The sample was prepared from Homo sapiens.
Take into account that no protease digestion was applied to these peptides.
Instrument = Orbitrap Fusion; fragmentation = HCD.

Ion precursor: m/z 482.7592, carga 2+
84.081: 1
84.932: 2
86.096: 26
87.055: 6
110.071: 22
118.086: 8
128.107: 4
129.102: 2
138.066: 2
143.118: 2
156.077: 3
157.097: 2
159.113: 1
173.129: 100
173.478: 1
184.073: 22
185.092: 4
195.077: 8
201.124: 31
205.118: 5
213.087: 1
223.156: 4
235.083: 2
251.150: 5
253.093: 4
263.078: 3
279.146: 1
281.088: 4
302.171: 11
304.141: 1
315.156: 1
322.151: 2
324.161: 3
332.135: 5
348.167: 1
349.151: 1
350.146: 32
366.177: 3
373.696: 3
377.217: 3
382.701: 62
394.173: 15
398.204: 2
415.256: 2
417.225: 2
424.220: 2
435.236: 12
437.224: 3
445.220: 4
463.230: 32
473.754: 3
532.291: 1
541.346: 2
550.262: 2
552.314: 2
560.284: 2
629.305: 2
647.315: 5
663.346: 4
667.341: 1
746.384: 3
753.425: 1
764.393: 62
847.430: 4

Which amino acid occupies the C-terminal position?
V (valine).

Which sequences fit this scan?
- SLPDHLPSV	99%

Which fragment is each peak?
m/z 118.086: y1
m/z 205.118: y2
m/z 302.171: y3
m/z 415.256: y4
m/z 552.314: y5
m/z 667.341: y6
m/z 764.393: y7
m/z 382.701: y7 2+
m/z 201.124: b2
m/z 550.262: b5
m/z 663.346: b6
m/z 847.430: b8
m/z 424.220: b8 2+
m/z 746.384: y7-H2O
m/z 373.696: y7-H2O 2+
m/z 173.129: a2
m/z 473.754: precursor-H2O 2+
m/z 157.097: internal PS-CO
m/z 185.092: internal PS
m/z 213.087: internal PD
m/z 223.156: internal HL-CO
m/z 251.150: internal HL
m/z 253.093: internal DH
m/z 350.146: internal PDH
m/z 366.177: internal DHL
m/z 435.236: internal HLPS
m/z 463.230: internal LPDH
m/z 560.284: internal PDHLP
m/z 647.315: internal PDHLPS
m/z 86.096: immonium L/I
m/z 110.071: immonium H

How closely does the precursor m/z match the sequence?
Against the calculated m/z of 482.7585, the error is +1.3 ppm.